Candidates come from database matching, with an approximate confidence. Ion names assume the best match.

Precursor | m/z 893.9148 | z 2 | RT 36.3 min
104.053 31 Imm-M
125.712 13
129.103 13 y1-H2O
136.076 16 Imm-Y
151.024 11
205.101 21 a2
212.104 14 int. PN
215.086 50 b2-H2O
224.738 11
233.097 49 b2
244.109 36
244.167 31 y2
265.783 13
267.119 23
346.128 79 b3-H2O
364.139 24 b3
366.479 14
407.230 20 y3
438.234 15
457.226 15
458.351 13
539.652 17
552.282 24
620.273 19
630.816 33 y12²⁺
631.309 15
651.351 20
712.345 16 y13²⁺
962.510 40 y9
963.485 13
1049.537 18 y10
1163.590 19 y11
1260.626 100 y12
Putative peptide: MTMYPNSPANSSVYPK
How sure: high, 99%
Theoretical neutral mass: 1785.8066 Da
Backbone bonds with an ion: 8 of 15
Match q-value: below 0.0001
Protein: Magnesium transporter MRS2, mitochondrial (MRS2, Q01926)
Position in protein: 375-390
Residues whose order the peaks leave open: M1-T2, P8-V13, P15-K16

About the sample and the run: organism=Saccharomyces cerevisiae. Enzyme used for proteolysis: trypsin. Precursor fragmentation: HCD.